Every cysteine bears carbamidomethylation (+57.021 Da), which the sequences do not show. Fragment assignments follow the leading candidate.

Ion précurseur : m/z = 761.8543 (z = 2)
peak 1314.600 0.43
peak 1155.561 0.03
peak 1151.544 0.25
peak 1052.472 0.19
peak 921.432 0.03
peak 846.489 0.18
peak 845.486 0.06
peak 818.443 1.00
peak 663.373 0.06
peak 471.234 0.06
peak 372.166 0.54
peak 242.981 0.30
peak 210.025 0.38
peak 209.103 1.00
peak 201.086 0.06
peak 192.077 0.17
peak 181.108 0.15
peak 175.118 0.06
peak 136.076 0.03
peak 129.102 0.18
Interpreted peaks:
921.43 → y8
1052.47 → y9 +M
1151.54 → y10 +V
1314.60 → y11 +Y
209.10 → b2 +AH
372.17 → b3 +Y
471.23 → b4 +V
129.10 → y1-18
181.11 → a2
136.08 → Y immonium
Putative IDs: {"AHYVMLN(+0.98)VECTGK": 0.80, "anything else": 0.20}

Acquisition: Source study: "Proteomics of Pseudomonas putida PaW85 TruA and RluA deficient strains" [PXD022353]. In terms of species, the sample is from Pseudomonas putida KT2440. Conditions of this sample: strain: PaW85 (KT2440 isogenic); material: whole cells; genotype: truA deletion; medium: M9 glucose + casamino acids; time: mid-log phase. Protein cleavage by trypsin. The mass spectrometer was LTQ Orbitrap XL.